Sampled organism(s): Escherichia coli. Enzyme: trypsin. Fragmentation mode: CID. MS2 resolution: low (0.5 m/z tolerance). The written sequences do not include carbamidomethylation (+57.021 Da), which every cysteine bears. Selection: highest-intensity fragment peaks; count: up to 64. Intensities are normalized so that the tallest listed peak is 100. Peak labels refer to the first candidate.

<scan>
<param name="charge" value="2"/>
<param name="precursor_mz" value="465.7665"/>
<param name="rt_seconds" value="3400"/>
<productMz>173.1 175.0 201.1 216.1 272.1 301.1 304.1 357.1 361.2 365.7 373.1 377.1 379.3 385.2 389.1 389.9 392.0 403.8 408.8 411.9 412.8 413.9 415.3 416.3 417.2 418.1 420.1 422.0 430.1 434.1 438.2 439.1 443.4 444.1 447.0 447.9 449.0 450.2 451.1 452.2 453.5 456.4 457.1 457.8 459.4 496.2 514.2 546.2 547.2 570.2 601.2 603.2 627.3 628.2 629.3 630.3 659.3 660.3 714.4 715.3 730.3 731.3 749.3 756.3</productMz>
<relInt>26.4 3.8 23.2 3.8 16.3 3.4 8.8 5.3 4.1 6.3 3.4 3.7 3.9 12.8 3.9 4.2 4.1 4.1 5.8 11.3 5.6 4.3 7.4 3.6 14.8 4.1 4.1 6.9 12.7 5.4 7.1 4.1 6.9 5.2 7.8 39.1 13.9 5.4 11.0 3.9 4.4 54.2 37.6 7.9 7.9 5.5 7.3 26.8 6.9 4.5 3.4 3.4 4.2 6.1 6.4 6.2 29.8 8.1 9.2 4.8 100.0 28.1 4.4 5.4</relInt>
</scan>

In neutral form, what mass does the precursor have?
929.518 Da; that is (m/z − 1.00728) times 2.

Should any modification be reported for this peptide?
Modifications to report: none.

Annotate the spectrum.
730.3: y6, 456.4: parent-H2O++, 659.3: y5, 731.3: y6 M+1, 546.2: y4, 173.1: a2, 201.1: b2, 272.1: b3, 417.2: y3, 385.2: b4, 304.1: y2, 660.3: y5 M+1, 514.2: b5, 547.2: y4 M+1, 496.2: b5-H2O, 756.3: b7, 627.3: b6, 418.1: y3 M+1, 175.0: y1

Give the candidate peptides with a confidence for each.
* SLALEIER 0.99

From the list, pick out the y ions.
y1, y2, y3, y4, y5 and y6.